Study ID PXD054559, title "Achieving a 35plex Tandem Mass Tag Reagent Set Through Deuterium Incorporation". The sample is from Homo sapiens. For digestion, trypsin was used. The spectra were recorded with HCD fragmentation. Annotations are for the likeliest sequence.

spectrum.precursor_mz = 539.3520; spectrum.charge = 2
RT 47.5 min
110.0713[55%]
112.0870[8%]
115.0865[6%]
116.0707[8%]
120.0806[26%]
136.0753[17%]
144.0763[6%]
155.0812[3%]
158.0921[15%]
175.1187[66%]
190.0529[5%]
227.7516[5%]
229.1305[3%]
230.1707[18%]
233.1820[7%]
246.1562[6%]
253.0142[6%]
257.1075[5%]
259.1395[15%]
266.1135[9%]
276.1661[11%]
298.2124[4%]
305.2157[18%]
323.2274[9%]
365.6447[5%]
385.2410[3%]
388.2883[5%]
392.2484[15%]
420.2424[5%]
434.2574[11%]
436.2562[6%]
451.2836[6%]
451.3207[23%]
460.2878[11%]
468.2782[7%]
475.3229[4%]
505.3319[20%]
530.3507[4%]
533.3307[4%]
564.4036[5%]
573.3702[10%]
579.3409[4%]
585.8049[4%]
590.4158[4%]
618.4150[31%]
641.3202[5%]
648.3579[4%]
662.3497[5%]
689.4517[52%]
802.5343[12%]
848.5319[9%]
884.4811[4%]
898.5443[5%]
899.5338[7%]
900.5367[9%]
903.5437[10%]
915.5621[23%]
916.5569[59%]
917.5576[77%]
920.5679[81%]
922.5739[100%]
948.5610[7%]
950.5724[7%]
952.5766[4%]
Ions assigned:
112.0870: immonium R-NH3
158.0921: y1-NH3
175.1187: y1
259.1395: y2-NH3
276.1661: y2
298.2124: int(LLA)
305.2157: cleaved tag
392.2484: b1
460.2878: y4
505.3319: b2
530.3507: precursor-H2O++
573.3702: y5
590.4158: a3
618.4150: b3
689.4517: b4
802.5343: b5
Rank 1: [+304.2071]-SLLAITR
Match confidence: 0.60
Other contenders: [+304.2071]-SLIALTR, 0.30; [+304.2071]-SIIALTR, 0.05